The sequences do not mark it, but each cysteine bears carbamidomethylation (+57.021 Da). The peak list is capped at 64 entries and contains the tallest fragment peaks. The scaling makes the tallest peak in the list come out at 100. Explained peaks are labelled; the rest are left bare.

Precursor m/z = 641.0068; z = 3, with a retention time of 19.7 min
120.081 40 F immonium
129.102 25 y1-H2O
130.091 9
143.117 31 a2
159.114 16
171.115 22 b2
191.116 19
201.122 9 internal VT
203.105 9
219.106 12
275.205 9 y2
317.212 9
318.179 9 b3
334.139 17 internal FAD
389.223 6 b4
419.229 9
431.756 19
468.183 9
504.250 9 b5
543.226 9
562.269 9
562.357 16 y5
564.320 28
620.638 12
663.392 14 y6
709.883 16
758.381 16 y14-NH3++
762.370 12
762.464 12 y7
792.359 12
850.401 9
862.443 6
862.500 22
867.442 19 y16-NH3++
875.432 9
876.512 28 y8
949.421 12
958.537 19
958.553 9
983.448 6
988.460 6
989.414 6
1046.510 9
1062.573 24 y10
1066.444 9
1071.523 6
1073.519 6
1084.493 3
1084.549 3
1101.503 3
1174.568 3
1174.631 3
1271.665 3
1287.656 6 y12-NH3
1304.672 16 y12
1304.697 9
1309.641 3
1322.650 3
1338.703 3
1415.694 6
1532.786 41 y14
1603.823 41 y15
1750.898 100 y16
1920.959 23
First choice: AVFADLNQGENVTSSLKK [0.99]
Modified residues: none; Error: +1.7 ppm; Share of listed intensity explained: 55%

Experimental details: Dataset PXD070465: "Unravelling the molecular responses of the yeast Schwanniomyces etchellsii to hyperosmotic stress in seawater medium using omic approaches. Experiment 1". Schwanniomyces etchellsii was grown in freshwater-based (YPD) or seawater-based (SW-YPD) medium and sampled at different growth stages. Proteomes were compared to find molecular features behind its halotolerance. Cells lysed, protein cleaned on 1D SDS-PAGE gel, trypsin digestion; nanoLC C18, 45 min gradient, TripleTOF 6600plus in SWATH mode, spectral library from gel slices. Conditions of this sample: organism: Schwanniomyces etchellsii; strain: CECT 11406; material: yeast cells. Protease: trypsin. The instrument in this experiment was TripleTOF 6600+.